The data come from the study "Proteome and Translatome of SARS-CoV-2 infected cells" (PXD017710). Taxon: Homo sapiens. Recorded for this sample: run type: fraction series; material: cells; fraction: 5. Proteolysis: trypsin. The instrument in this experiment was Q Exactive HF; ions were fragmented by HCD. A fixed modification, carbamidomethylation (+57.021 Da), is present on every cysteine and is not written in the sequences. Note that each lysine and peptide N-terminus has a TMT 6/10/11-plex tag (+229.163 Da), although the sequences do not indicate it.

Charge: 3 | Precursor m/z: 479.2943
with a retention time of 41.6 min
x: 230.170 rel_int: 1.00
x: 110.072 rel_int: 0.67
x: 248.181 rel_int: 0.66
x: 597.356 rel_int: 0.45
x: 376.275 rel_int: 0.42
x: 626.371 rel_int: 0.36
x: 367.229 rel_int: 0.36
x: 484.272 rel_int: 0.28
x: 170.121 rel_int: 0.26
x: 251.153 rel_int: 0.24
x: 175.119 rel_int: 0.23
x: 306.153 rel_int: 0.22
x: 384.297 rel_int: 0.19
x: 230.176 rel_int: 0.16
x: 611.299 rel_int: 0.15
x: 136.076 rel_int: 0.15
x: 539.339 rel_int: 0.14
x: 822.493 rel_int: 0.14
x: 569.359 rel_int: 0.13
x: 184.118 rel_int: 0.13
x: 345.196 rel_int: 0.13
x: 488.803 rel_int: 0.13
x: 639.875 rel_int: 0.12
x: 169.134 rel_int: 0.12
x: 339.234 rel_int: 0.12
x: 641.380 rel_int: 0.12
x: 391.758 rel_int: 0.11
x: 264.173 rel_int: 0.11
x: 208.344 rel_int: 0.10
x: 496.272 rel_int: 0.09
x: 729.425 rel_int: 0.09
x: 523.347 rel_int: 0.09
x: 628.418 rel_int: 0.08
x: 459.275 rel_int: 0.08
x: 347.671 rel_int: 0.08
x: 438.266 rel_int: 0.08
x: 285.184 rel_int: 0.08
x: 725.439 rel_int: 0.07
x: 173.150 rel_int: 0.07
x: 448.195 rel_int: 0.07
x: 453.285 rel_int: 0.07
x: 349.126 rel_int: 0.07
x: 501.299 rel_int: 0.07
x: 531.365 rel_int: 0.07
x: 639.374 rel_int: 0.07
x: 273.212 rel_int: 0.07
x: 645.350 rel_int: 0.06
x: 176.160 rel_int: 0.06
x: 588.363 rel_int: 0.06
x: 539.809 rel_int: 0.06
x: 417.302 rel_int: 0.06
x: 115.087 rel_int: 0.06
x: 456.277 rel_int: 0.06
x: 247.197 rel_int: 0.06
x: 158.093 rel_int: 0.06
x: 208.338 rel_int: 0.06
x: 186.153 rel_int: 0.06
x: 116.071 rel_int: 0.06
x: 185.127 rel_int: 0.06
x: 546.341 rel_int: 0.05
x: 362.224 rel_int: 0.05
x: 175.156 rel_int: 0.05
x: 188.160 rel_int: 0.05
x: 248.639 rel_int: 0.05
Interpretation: DRIPVSYK 0.99
Mods: only the fixed ones
Chemical formula: C60[13C]8H112N14[15N]2O17
Calculated mass: 1434.8600 Da
Explained intensity: 36%
Bond coverage: 7 of 7
From protein: Mitochondrial inner membrane m-AAA protease component paraplegin (SPG7, Q9UQ90)
Protein positions: 239-246
Protein's organism: Homo sapiens
Neutral mass: 1434.861 Da
Annotated peaks:
mz,ion
136.076,immonium Y
230.170,cleaved tag
251.153,b2++
345.196,b1+
376.275,y1+
484.272,b2-NH3+
501.299,b2+
539.339,y2+
546.341,y7++
597.356,b3-NH3+
626.371,y3+
725.439,y4+
822.493,y5+